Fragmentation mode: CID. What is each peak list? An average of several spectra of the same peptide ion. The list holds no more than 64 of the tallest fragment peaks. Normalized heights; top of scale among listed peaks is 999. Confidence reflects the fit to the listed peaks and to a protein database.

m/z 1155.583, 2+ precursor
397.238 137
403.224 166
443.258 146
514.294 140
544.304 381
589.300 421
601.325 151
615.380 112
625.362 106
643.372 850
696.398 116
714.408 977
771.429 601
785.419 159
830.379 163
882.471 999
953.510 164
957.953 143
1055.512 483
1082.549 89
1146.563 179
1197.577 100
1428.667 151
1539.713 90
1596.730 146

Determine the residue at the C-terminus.
Arginine, symbol R.

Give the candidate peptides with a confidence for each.
LSPVFVAGPNMDEAPPVWIDR
Assignment confidence: firm, 99%
Other possibilities: n/a

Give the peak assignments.
397.238 -> b4, 403.224 -> y3, 443.258 -> int. PVFV, 514.294 -> int. PVFVA, 544.304 -> b5, 589.300 -> y4, 615.380 -> a6, 625.362 -> b6-H2O, 643.372 -> b6, 696.398 -> b7-H2O, 714.408 -> b7, 771.429 -> b8, 785.419 -> y6, 882.471 -> y7, 953.510 -> y8, 1055.512 -> y19++, 1082.549 -> y9, 1146.563 -> precursor-H2O++, 1197.577 -> y10, 1428.667 -> b14, 1539.713 -> y13, 1596.730 -> y14

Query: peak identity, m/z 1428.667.
The peak at m/z 1428.667 is the ion b14, which here means the first 14 residues (LSPVFVAGPNMDEA), charge 1+.

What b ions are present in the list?
b4, b5, b6, b7, b8 and b14.

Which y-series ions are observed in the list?
y3, y4, y6, y7, y8, y9, y10, y13, y14 and y19.

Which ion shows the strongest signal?
What appears at m/z 882.471 is y7, namely the last 7 residues (PPVWIDR), charge 1+.